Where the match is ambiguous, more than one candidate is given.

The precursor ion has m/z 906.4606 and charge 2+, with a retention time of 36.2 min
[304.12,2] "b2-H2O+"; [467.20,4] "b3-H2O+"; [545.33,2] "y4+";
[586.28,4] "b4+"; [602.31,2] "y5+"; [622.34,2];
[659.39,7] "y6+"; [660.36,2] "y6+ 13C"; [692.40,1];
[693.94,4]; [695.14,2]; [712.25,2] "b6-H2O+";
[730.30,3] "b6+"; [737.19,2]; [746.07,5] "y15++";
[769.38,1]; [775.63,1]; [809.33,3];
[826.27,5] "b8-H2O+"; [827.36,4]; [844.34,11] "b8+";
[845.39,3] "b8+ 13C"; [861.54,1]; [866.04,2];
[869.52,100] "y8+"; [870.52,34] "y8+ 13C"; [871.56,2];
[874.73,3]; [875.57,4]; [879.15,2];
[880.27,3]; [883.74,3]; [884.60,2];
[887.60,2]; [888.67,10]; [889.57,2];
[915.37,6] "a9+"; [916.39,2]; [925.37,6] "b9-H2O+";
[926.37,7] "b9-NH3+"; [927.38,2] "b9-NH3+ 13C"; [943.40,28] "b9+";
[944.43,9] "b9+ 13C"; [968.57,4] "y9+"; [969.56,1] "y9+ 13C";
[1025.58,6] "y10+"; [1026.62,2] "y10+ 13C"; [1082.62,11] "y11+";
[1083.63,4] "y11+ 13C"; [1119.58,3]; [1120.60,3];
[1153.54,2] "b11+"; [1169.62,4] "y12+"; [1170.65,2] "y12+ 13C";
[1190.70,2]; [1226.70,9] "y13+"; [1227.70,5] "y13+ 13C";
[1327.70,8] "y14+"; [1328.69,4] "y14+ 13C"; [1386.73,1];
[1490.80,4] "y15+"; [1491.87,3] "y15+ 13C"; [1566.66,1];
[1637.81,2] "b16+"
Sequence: [Carbamidomethyl]-YTYTGSGGVPLGGWLAR
Reliability: 0.65

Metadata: The sample material stems from Mycobacterium tuberculosis variant bovis BCG. Sample conditions: strain: BCG; material: membrane vesicles; extract: SDS-PAGE in-gel tryptic digest. Proteolytic enzyme: trypsin. The instrument was LTQ Orbitrap Velos Pro. The fragment scans are low resolution (about ±0.5 m/z).